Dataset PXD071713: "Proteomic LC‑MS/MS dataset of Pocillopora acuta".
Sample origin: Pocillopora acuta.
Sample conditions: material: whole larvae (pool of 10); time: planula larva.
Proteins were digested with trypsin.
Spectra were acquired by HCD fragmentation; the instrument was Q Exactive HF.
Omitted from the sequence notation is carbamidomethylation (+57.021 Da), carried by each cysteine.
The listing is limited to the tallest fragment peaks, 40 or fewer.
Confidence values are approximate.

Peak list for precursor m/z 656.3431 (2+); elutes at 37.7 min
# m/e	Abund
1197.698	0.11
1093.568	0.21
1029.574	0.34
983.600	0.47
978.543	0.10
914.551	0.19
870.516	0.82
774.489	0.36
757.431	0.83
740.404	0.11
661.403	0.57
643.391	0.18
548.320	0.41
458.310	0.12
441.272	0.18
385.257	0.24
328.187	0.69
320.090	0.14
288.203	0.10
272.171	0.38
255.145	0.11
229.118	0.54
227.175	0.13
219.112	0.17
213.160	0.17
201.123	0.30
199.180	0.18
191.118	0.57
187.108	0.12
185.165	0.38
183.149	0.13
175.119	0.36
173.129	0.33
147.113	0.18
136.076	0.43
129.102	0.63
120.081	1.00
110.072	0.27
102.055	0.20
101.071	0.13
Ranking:
#1 AFDGM(ox)ILYLPR	almost certain
Molecular formula: C61H94N14O16S
Backbone bonds with an ion: 8 of 10
Stretches of unproven order: A1-F2, G4-M5
Peak labels:
imm(F)	120.08
a2	191.12
y5	661.40
imm(Y)	136.08
y4	548.32
y2	272.17
y6	774.49
y1	175.12
y9-CH4SO	1029.57
y3	385.26
y9	1093.57
y8-CH4SO	914.55
b2	219.11
int(DGM(ox))	320.09
y2-NH3	255.15
y8	978.54
Probably co-isolated: IDVLINNAGILR (2+, m/z 655.89): b2 229.12, y2 288.20, b3 328.19, b4 441.27, y4 458.31, y6 643.39, y7 757.43, y8 870.52, y9 983.60, y11 1197.70